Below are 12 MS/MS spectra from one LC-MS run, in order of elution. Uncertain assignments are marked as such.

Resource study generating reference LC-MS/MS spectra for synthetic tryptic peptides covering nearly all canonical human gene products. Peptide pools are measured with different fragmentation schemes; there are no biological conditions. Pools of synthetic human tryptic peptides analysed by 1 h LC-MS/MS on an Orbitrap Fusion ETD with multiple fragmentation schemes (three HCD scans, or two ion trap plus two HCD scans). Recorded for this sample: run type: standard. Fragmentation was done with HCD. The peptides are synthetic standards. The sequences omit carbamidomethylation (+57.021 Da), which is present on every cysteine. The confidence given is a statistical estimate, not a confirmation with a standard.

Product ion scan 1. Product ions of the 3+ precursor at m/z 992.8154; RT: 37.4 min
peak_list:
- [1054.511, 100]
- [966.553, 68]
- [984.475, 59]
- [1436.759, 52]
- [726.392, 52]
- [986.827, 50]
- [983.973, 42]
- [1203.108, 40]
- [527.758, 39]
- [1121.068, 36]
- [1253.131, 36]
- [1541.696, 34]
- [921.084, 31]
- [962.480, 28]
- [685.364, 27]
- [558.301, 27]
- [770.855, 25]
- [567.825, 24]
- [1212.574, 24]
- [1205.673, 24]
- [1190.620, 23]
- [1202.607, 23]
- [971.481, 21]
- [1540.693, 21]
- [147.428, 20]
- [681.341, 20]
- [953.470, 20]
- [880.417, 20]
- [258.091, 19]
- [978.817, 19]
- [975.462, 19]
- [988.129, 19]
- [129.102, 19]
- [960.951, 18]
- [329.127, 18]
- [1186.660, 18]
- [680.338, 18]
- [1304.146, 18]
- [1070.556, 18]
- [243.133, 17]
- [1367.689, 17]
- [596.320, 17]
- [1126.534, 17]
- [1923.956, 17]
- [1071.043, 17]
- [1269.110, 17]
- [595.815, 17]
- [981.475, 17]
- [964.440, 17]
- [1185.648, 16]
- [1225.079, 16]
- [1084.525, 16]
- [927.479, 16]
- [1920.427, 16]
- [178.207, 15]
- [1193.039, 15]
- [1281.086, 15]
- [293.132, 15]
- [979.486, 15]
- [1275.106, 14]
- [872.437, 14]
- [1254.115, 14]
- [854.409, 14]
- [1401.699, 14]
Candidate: RCVLLGPVAPAACAPCASAPCAPAPAASGR
Reliability: 0.90
Next best: none
Residues whose order the peaks leave open: R1-A9, P10-A11, C13-A14, P15-A17, S18-A19, P20-A22, P23-A24, P25-R30
Assignments: y6+ at 558.30; y8+ at 726.39; y11+ at 1054.51; y11++ at 527.76; y13+ at 1212.57; y16+ at 1540.69; y16++ at 770.86; b9+ at 966.55; b11++ at 567.83; b12+ at 1205.67; b14+ at 1436.76; b19-NH3++ at 953.47; parent-H2O+++ at 986.83; internal-CAP at 329.13; y16+ iso1 at 1541.70

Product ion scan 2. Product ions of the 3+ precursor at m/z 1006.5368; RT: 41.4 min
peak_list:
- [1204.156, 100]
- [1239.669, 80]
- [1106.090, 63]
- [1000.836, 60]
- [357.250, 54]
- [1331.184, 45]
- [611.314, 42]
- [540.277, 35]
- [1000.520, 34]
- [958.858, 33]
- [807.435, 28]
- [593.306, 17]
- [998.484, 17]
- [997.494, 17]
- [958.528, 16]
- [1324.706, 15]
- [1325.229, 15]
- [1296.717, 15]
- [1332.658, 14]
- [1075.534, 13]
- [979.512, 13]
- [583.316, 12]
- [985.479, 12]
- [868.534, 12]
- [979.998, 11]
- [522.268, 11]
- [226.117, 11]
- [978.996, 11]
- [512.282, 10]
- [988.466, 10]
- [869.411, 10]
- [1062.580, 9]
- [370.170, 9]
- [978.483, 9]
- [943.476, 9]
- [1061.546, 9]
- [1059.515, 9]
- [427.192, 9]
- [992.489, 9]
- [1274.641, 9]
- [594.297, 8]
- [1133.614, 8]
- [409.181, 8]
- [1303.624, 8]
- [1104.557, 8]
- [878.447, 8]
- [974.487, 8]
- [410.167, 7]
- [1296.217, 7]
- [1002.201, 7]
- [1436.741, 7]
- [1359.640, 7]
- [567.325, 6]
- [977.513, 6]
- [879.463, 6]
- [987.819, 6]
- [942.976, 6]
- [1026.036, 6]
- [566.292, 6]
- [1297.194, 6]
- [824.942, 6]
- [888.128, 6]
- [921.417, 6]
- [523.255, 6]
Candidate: SGPQGIAPVPPPRDLSWEAGHGGNVALPLK
Reliability: 0.90
Next best: none
Residues whose order the peaks leave open: S1-Q4, P8-V9, P10-D14, L15-W17, A19-H21, G22-A26, P28-K30
Assignments: y3+ at 357.25; y9+ at 868.53; y12++ at 567.33; y16++ at 824.94; y21++ at 1106.09; y23++ at 1204.16; y24++ at 1239.67; y25++ at 1296.22; y26++ at 1324.71; b4+ at 370.17; b5+ at 427.19; b6+ at 540.28; b7+ at 611.31; b9+ at 807.44; b17++ at 878.45; b18++ at 942.98; b21++ at 1075.53; b26++ at 1274.64; b27++ at 1331.18; b5-H2O+ at 409.18; b5-NH3+ at 410.17; b6-H2O+ at 522.27; b6-NH3+ at 523.26; b7-H2O+ at 593.31; b7-NH3+ at 594.30; b20-NH3++ at 998.48; a6+ at 512.28; a7+ at 583.32; parent-H2O+++ at 1000.52; internal-PQ at 226.12; b18++ iso1 at 943.48; y25++ iso1 at 1296.72

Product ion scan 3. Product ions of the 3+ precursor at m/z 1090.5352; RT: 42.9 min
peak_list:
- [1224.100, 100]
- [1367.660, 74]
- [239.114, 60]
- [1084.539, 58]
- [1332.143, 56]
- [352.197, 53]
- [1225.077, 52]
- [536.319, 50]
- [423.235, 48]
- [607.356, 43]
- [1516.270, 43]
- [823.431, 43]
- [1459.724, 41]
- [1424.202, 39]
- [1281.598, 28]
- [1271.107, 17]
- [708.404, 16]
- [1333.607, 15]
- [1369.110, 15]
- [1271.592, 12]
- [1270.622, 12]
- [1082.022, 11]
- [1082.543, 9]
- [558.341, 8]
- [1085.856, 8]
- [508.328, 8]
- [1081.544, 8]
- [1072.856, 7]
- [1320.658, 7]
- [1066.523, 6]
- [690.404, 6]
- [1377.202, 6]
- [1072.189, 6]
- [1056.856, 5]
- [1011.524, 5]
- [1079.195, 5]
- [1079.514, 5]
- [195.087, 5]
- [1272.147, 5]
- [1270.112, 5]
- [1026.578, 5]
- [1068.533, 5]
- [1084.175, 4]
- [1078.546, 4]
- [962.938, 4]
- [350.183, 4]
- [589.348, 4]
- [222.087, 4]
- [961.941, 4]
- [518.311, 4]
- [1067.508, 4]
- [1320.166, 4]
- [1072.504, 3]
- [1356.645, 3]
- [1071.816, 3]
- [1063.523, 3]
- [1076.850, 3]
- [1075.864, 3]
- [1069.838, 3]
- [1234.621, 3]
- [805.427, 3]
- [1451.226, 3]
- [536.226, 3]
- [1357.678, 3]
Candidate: THLALATDPAFCSALGEREQGLEEDVVGQR
Reliability: 0.90
Next best: none
Residues whose order the peaks leave open: P9-F11, C12-E23, E24-D25, V26-R30
Assignments: y5+ at 558.34; y19++ at 1066.52; y22++ at 1224.10; y23++ at 1281.60; y24++ at 1332.14; y25++ at 1367.66; y26++ at 1424.20; y27++ at 1459.72; y28++ at 1516.27; y29+++ at 1056.86; b2+ at 239.11; b3+ at 352.20; b4+ at 423.24; b5+ at 536.32; b6+ at 607.36; b7+ at 708.40; b8+ at 823.43; b23++ at 1234.62; b25++ at 1356.65; y27-NH3++ at 1451.23; b5-H2O+ at 518.31; b6-H2O+ at 589.35; b7-H2O+ at 690.40; b8-H2O+ at 805.43; a5+ at 508.33; parent-H2O+++ at 1084.54

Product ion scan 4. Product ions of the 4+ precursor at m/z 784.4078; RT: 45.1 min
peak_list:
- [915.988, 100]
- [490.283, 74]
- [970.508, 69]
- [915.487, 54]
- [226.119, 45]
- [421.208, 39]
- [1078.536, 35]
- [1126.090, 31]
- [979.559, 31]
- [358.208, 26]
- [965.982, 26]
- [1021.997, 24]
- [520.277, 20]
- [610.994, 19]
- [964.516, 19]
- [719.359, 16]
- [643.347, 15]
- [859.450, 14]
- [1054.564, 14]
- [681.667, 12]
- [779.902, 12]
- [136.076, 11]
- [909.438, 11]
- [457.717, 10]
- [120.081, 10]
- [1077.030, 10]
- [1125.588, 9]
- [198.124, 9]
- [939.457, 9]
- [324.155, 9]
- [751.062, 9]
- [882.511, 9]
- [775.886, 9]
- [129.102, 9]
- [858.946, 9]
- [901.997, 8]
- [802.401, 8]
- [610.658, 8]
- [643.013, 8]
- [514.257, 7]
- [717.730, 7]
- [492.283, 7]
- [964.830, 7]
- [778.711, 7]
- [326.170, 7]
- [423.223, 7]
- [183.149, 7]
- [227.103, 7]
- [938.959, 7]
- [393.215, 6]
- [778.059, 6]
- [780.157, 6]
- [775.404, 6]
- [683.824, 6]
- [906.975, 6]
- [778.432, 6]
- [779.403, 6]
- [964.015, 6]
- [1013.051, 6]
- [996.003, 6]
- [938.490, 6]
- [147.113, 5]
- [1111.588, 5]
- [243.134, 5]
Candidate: PQPPNWGHLPDQLRGDAYIPGGPLTVPGGK
Reliability: 0.90
Next best: none
Residues whose order the peaks leave open: P1-Q2, P3-H8, P10-Y18, G21-V26, P27-G29
Assignments: y1+ at 147.11; y4+ at 358.21; y10+ at 882.51; y11+ at 979.56; y11++ at 490.28; y21++ at 1054.56; y28+++ at 970.51; b2+ at 226.12; b8++ at 457.72; b9++ at 514.26; b18++ at 1022.00; b18+++ at 681.67; b19++ at 1078.54; b19+++ at 719.36; y1-H2O+ at 129.10; a2+ at 198.12; parent-H2O++++ at 779.90; parent-NH3++++ at 780.16; internal-LPD at 326.17; imm. Y at 136.08

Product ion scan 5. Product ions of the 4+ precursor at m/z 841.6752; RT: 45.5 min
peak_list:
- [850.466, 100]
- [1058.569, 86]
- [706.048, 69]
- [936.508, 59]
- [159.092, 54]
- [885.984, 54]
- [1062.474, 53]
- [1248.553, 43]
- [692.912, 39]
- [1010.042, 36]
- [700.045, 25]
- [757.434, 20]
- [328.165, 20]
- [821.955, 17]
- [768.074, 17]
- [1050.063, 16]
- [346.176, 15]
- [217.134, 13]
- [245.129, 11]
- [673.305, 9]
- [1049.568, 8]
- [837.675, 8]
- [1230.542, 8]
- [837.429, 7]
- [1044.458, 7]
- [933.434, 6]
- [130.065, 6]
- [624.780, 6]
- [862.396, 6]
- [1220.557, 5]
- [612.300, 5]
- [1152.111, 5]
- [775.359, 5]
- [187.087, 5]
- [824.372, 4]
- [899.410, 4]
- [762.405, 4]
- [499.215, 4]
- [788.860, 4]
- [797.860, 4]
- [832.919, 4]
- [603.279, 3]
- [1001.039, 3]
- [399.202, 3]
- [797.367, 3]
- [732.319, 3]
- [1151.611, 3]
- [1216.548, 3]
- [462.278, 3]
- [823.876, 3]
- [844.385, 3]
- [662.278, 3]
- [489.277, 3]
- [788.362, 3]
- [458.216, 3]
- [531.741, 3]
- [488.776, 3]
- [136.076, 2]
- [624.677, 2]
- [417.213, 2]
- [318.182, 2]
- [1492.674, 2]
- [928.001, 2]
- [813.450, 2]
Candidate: YPQTGDLSAEWPFTAGEEPVLVPRPHQVSR
Reliability: 0.80
Next best: PYQTGDLSAEWPFTAGEEPVLVPRPHQVSR 0.20
Two adjacent residues could be the other way round.
Assignments for the leading candidate: y4+ at 489.28; y8++ at 488.78; y12++ at 692.91; y12+++ at 462.28; y13++ at 757.43; y14++ at 821.96; y15++ at 850.47; y16++ at 885.98; y17++ at 936.51; y17+++ at 624.68; y18++ at 1010.04; y19++ at 1058.57; y19+++ at 706.05; y20++ at 1151.61; y20+++ at 768.07; b6+ at 662.28; b7+ at 775.36; b8+ at 862.40; b9+ at 933.43; b10+ at 1062.47; b11+ at 1248.55; b13+ at 1492.67; y17-NH3++ at 928.00; y18-H2O++ at 1001.04; y19-H2O++ at 1049.57; y19-NH3++ at 1050.06; b8-H2O+ at 844.39; b10-H2O+ at 1044.46; b11-H2O+ at 1230.54; a11+ at 1220.56; internal-PF-CO at 217.13; internal-PF at 245.13; internal-PFT-H2O at 328.17; internal-PFT at 346.18; internal-PFTA at 417.21; internal-PQTGD at 499.22; internal-PFTAGE at 603.28; internal-PQTGDL at 612.30; imm. Y at 136.08; imm. W at 159.09; y20++ iso1 at 1152.11

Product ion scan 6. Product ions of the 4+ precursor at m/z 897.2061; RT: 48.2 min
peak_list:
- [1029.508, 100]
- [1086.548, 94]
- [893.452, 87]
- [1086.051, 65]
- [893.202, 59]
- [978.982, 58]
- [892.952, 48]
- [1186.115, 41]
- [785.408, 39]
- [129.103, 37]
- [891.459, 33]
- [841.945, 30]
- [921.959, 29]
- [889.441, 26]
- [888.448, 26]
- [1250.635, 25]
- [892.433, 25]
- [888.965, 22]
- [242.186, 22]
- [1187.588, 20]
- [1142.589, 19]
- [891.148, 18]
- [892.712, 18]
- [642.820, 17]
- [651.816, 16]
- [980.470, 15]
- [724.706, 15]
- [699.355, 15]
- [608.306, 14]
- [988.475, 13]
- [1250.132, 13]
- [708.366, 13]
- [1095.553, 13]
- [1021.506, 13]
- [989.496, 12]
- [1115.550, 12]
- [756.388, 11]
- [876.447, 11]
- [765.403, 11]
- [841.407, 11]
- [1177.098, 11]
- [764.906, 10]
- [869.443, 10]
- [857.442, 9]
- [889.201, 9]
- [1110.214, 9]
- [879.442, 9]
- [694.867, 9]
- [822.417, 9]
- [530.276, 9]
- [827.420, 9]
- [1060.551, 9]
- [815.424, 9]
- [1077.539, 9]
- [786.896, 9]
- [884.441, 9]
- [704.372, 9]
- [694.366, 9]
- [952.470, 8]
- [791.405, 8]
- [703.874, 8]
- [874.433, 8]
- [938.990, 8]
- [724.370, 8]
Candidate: LKPENYENVQSLLTNCIYLQDSEVTVRGFR
Reliability: 0.90
Next best: none
Residues whose order the peaks leave open: L1-K2, P3-E7, L19-R30
Assignments: y12++ at 703.87; y13++ at 785.41; y14++ at 841.95; y15++ at 921.96; y16++ at 978.98; y17++ at 1029.51; y18++ at 1086.05; y18+++ at 724.37; y19++ at 1142.59; y20++ at 1186.12; y21++ at 1250.13; y28+++ at 1115.55; b2+ at 242.19; b7+ at 874.43; b8+ at 988.48; b10++ at 608.31; b11++ at 651.82; b12++ at 708.37; b13++ at 764.91; b14++ at 815.42; b16++ at 952.47; y12-H2O++ at 694.87; y18-NH3++ at 1077.54; y20-H2O++ at 1177.10; b11-H2O++ at 642.82; b12-H2O++ at 699.36; b13-NH3++ at 756.39; parent-H2O++++ at 892.71; parent-NH3++++ at 892.95; y12++ iso1 at 704.37; y18+++ iso1 at 724.71; b13++ iso1 at 765.40; parent-NH3++++ iso1 at 893.20; parent-NH3++++ iso2 at 893.45; y18++ iso1 at 1086.55; y21++ iso1 at 1250.64

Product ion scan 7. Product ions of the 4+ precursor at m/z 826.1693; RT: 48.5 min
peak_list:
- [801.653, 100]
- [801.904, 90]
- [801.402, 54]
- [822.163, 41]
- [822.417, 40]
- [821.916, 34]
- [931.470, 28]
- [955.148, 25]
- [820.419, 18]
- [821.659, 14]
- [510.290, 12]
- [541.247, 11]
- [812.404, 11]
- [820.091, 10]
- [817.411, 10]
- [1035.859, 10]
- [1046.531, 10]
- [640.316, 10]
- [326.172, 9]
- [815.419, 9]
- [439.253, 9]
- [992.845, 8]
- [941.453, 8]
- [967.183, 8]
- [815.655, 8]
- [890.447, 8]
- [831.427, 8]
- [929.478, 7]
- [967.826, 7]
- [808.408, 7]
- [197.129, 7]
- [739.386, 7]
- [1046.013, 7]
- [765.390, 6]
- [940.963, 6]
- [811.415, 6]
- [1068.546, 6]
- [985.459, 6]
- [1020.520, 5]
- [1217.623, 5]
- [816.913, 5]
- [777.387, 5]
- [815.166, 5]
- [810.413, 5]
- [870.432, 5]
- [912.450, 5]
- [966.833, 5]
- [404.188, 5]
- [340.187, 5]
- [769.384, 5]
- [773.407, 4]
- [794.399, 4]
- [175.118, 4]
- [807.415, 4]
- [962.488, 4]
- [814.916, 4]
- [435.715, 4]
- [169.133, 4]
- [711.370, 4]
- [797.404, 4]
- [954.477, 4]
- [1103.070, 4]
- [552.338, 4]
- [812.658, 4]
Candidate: VPELAGNEAQNSGERNITPLLLDMVVHNDR
Reliability: 0.99
Next best: none
Residues whose order the peaks leave open: N7-E8, A9-I17, P19-L20, N28-D29
Assignments: y1+ at 175.12; y3+ at 404.19; y4+ at 541.25; y5+ at 640.32; y6+ at 739.39; y7+ at 870.43; y7++ at 435.72; y8+ at 985.46; y12++ at 711.37; y22+++ at 831.43; y24+++ at 912.45; y25+++ at 931.47; y26+++ at 955.15; y27+++ at 992.85; y28+++ at 1035.86; y29++++ at 801.40; b2+ at 197.13; b3+ at 326.17; b4+ at 439.25; b5+ at 510.29; b8+ at 810.41; b17++ at 890.45; b18++ at 940.96; b20++ at 1046.01; b27+++ at 966.83; a2+ at 169.13; parent-H2O++++ at 821.66; parent-NH3++++ at 821.92; internal-PEL at 340.19; internal-PLLLD at 552.34; y29++++ iso1 at 801.65; y29++++ iso2 at 801.90; parent-NH3++++ iso1 at 822.16; parent-NH3++++ iso2 at 822.42

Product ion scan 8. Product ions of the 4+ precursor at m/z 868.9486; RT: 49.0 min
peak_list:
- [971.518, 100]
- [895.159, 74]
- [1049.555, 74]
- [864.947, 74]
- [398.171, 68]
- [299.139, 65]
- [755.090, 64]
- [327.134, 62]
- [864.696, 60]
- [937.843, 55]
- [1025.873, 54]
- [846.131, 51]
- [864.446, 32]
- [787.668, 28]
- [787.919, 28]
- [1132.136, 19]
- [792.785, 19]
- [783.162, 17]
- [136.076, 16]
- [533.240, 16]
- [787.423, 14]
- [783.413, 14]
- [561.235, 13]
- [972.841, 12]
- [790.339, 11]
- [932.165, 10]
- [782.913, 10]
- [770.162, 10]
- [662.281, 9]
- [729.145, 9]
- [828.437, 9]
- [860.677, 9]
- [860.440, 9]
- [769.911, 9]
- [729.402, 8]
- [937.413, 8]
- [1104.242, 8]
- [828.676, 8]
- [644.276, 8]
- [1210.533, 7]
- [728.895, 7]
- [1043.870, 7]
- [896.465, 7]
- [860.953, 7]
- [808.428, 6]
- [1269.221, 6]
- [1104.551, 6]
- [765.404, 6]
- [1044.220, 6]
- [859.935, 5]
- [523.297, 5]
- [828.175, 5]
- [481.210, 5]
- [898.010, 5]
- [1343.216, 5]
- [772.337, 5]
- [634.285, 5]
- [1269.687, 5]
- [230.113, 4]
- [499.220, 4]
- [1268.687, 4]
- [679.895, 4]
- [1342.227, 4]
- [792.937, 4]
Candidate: YYAYTQFCLPGSARPIPEPLVQLAVDKGYR
Reliability: 0.90
Next best: none
Residues whose order the peaks leave open: P10-R14, P15-I16, P17-E18, P19-L23, A24-D26, K27-R30
Assignments: y4+ at 523.30; y7+ at 808.43; y12++ at 679.90; y14++ at 792.94; y16++ at 898.01; y21++ at 1132.14; y21+++ at 755.09; y22+++ at 792.79; y23++ at 1268.69; y23+++ at 846.13; y24++ at 1342.23; y24+++ at 895.16; y25+++ at 937.84; y26+++ at 971.52; y27+++ at 1025.87; y28++++ at 787.42; b2+ at 327.13; b3+ at 398.17; b4+ at 561.24; b5+ at 662.28; b6+ at 790.34; b7+ at 937.41; b9+ at 1210.53; b5-H2O+ at 644.28; b6-H2O+ at 772.34; a2+ at 299.14; a4+ at 533.24; a5+ at 634.29; parent-H2O++++ at 864.45; parent-NH3++++ at 864.70; internal-TQ at 230.11; internal-YAYT at 499.22; imm. Y at 136.08; y28++++ iso1 at 787.67; y28++++ iso2 at 787.92; parent-NH3++++ iso1 at 864.95

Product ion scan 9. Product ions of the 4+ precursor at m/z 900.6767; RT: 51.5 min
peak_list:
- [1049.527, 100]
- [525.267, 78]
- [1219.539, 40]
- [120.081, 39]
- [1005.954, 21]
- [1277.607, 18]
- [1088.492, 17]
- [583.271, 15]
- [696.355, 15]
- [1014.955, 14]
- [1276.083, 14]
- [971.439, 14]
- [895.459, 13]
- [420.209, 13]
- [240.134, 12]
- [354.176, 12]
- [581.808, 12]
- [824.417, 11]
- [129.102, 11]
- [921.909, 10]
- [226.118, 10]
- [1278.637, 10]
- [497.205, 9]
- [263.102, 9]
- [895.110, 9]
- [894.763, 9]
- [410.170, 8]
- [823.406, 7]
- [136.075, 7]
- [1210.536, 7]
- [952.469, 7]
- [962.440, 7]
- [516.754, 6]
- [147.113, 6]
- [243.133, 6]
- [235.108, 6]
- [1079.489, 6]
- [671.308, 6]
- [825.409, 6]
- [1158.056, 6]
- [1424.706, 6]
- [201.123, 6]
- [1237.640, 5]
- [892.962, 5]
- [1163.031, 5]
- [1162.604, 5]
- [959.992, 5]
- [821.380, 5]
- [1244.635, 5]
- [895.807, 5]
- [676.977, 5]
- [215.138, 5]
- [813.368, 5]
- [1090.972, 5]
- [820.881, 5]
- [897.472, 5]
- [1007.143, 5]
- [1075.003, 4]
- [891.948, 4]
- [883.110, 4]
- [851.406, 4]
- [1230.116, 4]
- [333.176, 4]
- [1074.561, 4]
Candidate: EKPFQGENCKQFFSDVSFFDLPQQLYSGEK
Reliability: 0.90
Next best: none
Residues whose order the peaks leave open: E1-F13, S14-D15, F19-D20, G28-E29
Assignments: y1+ at 147.11; y3+ at 333.18; y4+ at 420.21; y5+ at 583.27; y6+ at 696.36; y7+ at 824.42; y8+ at 952.47; y9+ at 1049.53; y9++ at 525.27; y10+ at 1162.60; y10++ at 581.81; y12+ at 1424.71; b13++ at 820.88; b15++ at 921.91; b16++ at 971.44; b17++ at 1014.96; b17+++ at 676.98; b18++ at 1088.49; b20++ at 1219.54; b20+++ at 813.37; b21++ at 1276.08; y1-H2O+ at 129.10; y9-NH3++ at 516.75; b2-H2O+ at 240.13; b16-H2O++ at 962.44; b17-H2O++ at 1005.95; b18-H2O++ at 1079.49; b20-H2O++ at 1210.54; internal-PQ at 226.12; internal-FS at 235.11; internal-FD at 263.10; internal-PQQ at 354.18; internal-FFD at 410.17; internal-FFSD at 497.21; imm. F at 120.08; imm. Y at 136.08; b13++ iso1 at 821.38

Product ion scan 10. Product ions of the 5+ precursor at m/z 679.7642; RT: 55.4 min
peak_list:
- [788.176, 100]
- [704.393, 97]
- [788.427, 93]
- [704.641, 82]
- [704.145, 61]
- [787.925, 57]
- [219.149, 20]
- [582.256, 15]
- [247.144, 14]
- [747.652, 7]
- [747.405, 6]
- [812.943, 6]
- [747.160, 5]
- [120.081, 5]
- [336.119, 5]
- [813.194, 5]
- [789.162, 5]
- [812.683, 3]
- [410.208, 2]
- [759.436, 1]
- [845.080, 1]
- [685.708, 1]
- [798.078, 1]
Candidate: FVYGDPRSLVEFVHVDNLVQAHILASEALR
Reliability: 0.60
Next best: none
Assignments: y7+ at 759.44; b2+ at 247.14; b3+ at 410.21; b5+ at 582.26; a2+ at 219.15; imm. F at 120.08

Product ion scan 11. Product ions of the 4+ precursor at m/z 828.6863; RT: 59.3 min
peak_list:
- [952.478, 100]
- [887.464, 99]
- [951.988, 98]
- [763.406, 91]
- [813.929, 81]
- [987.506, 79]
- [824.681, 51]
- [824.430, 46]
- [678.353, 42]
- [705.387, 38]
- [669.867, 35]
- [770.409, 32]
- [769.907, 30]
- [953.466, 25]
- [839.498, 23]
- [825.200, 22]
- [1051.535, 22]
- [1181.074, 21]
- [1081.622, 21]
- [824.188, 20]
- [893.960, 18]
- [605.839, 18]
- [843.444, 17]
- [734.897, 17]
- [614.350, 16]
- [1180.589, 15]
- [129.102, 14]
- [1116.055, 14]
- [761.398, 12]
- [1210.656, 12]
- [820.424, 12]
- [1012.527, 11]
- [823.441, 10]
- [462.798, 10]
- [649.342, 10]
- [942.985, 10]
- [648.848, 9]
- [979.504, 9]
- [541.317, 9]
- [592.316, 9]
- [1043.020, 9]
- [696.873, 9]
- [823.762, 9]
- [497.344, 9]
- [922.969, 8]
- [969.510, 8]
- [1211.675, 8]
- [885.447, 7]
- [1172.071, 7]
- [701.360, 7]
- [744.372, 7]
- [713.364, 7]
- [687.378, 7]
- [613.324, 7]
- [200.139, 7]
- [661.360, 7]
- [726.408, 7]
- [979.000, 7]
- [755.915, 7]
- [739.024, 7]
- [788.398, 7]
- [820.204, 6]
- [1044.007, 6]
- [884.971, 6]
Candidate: AKLALDNLLEEQAEFTGIGDSVMHVEQILK
Reliability: 0.90
Next best: none
Residues whose order the peaks leave open: A1-K2, L3-L5, D6-N7, G19-K30
Assignments: y12++ at 678.35; y13++ at 734.90; y14++ at 763.41; y15++ at 813.93; y16++ at 887.46; y17++ at 951.99; y18++ at 987.51; y19++ at 1051.54; y19+++ at 701.36; y20++ at 1116.06; y20+++ at 744.37; y21++ at 1180.59; b2+ at 200.14; b5+ at 497.34; b7+ at 726.41; b8+ at 839.50; b10+ at 1081.62; b10++ at 541.32; b11+ at 1210.66; b11++ at 605.84; b12++ at 669.87; b13++ at 705.39; b14++ at 769.91; b15++ at 843.44; b16++ at 893.96; y1-H2O+ at 129.10; y17-H2O++ at 942.99; y19-NH3++ at 1043.02; y21-NH3++ at 1172.07; b12-NH3++ at 661.36; b13-NH3++ at 696.87; b14-NH3++ at 761.40; b16-NH3++ at 885.45; parent-H2O++++ at 824.19; parent-NH3++++ at 824.43; b14++ iso1 at 770.41; parent-NH3++++ iso1 at 824.68

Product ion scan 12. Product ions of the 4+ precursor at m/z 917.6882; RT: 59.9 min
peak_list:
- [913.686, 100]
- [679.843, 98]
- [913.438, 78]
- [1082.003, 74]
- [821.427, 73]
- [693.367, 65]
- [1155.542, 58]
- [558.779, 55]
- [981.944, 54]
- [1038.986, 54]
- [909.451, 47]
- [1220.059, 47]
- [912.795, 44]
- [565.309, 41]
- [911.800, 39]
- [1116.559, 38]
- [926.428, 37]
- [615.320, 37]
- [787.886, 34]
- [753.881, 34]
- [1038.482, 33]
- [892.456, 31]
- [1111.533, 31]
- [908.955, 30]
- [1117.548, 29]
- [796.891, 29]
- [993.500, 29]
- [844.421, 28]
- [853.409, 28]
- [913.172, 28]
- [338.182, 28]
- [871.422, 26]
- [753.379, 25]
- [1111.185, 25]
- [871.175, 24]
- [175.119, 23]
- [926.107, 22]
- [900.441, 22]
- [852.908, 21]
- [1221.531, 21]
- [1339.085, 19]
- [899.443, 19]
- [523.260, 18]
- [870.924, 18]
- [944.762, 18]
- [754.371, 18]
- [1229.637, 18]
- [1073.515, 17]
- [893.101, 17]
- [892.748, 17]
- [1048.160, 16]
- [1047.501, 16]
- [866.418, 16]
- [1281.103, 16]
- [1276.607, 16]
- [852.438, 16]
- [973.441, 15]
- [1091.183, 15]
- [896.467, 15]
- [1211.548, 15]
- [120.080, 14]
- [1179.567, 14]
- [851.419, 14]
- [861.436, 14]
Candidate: MGPLEFRDVAIEFSLEEWHCLDTAQQNLYR
Reliability: 0.99
Next best: none
Residues whose order the peaks leave open: G2-E5, F6-V9, W18-D22, N27-L28
Assignments: y1+ at 175.12; y2+ at 338.18; y4+ at 565.31; y5+ at 693.37; y6+ at 821.43; y7+ at 892.46; y8+ at 993.50; y13++ at 852.91; y15++ at 981.94; y16++ at 1038.48; y17++ at 1082.00; y18++ at 1155.54; y19++ at 1220.06; y20++ at 1276.61; y25+++ at 1047.50; y29+++ at 1179.57; b9++ at 523.26; b10+ at 1116.56; b10++ at 558.78; b11+ at 1229.64; b11++ at 615.32; b12++ at 679.84; b13++ at 753.38; b14++ at 796.89; b23+++ at 926.11; y15-NH3++ at 973.44; y19-NH3++ at 1211.55; b14-H2O++ at 787.89; b15-H2O++ at 844.42; b16-H2O++ at 908.96; b16-NH3++ at 909.45; parent-NH3++++ at 913.44; imm. F at 120.08; b13++ iso1 at 753.88; y13++ iso1 at 853.41; parent-NH3++++ iso1 at 913.69; y16++ iso1 at 1038.99